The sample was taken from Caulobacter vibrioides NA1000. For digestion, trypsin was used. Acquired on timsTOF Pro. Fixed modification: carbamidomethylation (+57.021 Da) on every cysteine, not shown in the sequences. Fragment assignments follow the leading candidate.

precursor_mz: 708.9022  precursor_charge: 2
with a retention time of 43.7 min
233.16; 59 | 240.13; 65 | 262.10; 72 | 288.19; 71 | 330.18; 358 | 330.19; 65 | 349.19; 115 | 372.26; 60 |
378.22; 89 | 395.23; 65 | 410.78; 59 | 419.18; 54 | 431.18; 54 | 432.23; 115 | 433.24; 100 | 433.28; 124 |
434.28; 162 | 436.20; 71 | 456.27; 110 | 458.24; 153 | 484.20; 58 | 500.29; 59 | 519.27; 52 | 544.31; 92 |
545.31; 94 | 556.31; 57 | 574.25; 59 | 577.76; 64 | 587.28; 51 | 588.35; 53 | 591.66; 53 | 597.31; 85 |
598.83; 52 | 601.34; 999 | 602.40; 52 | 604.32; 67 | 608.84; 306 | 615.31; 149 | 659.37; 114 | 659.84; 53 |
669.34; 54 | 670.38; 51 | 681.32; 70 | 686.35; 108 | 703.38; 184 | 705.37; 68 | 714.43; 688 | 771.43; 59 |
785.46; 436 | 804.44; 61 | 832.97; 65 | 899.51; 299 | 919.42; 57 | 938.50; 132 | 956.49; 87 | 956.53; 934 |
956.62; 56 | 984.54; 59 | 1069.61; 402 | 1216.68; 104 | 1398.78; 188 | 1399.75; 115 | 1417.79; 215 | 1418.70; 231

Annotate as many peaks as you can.
544.31: y6, 601.34: y7 +G, 714.43: y8 +I, 785.46: y9 +A, 899.51: y10 +N, 956.53: y11 +G, 1069.61: y12 +I, 1216.68: y13 +F, 608.84: y13^2, 659.37: y14^2 +T, 703.38: b7, 330.18: b3-H2O, 500.29: b5-H2O, 615.31: b6-NH3, 686.35: b7-NH3

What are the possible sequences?
VTFIGNAIGLGAAGR (99%)

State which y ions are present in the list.
y6, y7, y8, y9, y10, y11, y12, y13 and y14.

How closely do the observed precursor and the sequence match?
The calculated m/z is 708.9015, so the error is +1.0 ppm.

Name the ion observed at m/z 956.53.
m/z 956.53 is labelled y11, which refers to the last 11 residues (GNAIGLGAAGR), charge 1+.

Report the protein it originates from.
Lipid A 3-O-deacylase PagL (CCNA_03202, A0A0H3CBQ1), residues 40 to 54.